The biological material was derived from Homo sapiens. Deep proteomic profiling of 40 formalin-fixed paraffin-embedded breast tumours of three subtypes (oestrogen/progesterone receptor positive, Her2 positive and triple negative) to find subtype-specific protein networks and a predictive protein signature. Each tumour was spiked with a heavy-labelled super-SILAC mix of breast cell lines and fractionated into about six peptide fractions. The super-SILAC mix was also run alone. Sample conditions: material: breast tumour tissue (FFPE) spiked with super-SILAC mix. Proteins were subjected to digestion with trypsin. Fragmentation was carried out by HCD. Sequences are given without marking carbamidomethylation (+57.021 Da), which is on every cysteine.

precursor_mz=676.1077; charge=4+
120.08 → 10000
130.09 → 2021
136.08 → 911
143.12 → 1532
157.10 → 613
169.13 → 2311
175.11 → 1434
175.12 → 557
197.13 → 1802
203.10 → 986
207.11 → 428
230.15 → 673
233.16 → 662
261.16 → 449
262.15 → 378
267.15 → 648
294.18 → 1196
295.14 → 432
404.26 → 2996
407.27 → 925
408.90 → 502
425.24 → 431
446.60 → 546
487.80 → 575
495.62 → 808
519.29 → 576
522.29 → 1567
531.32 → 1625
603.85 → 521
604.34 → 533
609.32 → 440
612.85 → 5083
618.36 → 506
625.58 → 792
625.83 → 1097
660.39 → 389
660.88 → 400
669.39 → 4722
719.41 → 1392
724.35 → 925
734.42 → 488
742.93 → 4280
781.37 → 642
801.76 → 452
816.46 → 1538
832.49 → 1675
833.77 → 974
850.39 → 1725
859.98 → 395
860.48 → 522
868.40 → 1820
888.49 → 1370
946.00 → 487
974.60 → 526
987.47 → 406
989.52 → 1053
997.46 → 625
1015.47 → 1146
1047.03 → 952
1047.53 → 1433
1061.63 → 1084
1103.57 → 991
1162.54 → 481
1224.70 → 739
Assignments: 175.12 is y1+ +R; 262.15 is y2+ +S; 604.34 is y5+ +VDK; 974.60 is y8+ +RLT; 487.80 is y8++; 1061.63 is y9+ +S; 531.32 is y9++; 1224.70 is y10+ +Y; 612.85 is y10++; 408.90 is y10+++; 669.39 is y11++ +L; 446.60 is y11+++; 742.93 is y12++ +F; 495.62 is y12+++; 816.46 is y13++ +F; 859.98 is y14++ +S; 888.49 is y15++ +G; 946.00 is y16++ +D; 989.52 is y17++ +S; 1047.03 is y18++ +D; 1103.57 is y19++ +L; 833.77 is y22+++ +PPV; 625.58 is y22++++; 203.10 is b2+ +TT; 603.85 is y10-H2O++; 660.39 is y11-H2O++; 660.88 is y11-NH3++; 734.42 is y12-NH3++; 175.11 is a2+; 120.08 is F immonium; 136.08 is Y immonium; 625.83 is y22++++ isotope; 860.48 is y14++ isotope; 1047.53 is y18++ isotope
Possible identities:
  TTPPVLDSDGSFFLYSRLTVDKSR, 99%
Theoretical neutral mass: 2700.3759 Da | Precursor error: +9.5 ppm | Backbone bonds with an ion: 16 of 23 | Protein match: Immunoglobulin heavy constant gamma 4 (IGHG4, P01861) | Residues: 273-296 | Neutral mass: 2700.402 Da